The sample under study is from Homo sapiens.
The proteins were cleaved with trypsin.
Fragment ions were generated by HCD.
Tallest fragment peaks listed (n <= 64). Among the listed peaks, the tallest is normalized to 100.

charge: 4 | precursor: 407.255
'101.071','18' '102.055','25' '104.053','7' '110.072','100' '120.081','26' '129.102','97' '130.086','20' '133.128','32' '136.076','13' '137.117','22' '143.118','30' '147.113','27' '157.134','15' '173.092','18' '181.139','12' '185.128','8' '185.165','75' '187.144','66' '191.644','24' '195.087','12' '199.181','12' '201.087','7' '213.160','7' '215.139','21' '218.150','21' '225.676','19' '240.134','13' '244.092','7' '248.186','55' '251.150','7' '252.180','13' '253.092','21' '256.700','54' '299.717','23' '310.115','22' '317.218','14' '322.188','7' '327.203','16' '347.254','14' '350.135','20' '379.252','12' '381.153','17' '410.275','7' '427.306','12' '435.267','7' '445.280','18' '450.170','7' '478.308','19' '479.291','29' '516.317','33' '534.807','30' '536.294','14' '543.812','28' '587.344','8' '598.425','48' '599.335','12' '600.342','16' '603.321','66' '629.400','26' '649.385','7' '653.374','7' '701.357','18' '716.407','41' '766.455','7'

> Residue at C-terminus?
K, lysine.

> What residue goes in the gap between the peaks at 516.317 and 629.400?
Between the peaks lies a gap of 113.083, matching leucine or isoleucine (L/I), for which the residue mass is 113.084.

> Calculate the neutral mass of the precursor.
1624.991 Da, which is the difference m/z − 1.00728 multiplied by 4.

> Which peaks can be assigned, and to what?
b2++	129.102
y5	516.317
y10-H2O++	534.807
y9++	479.291
y10++	543.812
y1	147.113
y6	629.400
Imm-E	102.055
y2	218.150
y1-NH3	130.086
Imm-Q	101.071
y4	445.280
y3	317.218
y7++	379.252
b4	427.306
b4-NH3	410.275

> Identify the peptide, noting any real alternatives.
KKAVIEAEKIAQVAK
Match confidence: 0.99

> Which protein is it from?
Erlin-1 (ERLIN1, O75477), residues 214 to 228.

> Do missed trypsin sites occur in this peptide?
The chain stayed uncut after K1, K2 and K9, which makes 3.

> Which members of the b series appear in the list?
b2 and b4.

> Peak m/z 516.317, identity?
At m/z 516.317: y5, corresponding to the last 5 residues (AQVAK), charge 1+.